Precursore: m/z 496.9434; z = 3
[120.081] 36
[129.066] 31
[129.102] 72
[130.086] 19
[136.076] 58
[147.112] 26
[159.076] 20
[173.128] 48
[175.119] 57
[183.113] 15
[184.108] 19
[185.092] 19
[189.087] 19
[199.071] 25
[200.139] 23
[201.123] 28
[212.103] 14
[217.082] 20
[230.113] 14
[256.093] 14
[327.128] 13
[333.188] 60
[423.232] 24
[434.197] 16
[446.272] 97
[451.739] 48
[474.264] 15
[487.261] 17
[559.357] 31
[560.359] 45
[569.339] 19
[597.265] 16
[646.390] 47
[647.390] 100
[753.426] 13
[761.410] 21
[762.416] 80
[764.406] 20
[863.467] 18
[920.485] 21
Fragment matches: [(175.119, "y1"), (569.339, "y5"), (753.426, "y7"), (474.264, "y9²⁺"), (230.113, "b2"), (920.485, "b9"), (212.103, "b2-H2O"), (451.739, "b9-H2O²⁺")]
Sequences that fit: {"QTSPKPPPSPSPLR": "90%"}
PTMs: none; Calculated mass: 1487.8096 Da; Bonds covered: 5 of 13; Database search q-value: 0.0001; Protein match: UDP-glucuronic acid decarboxylase 5 (UXS5, Q9SN95); Position in protein: 7-20

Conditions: The sample under study is from Arabidopsis thaliana. Enzyme used for proteolysis: trypsin. Measured on Orbitrap Exploris 480 (HCD).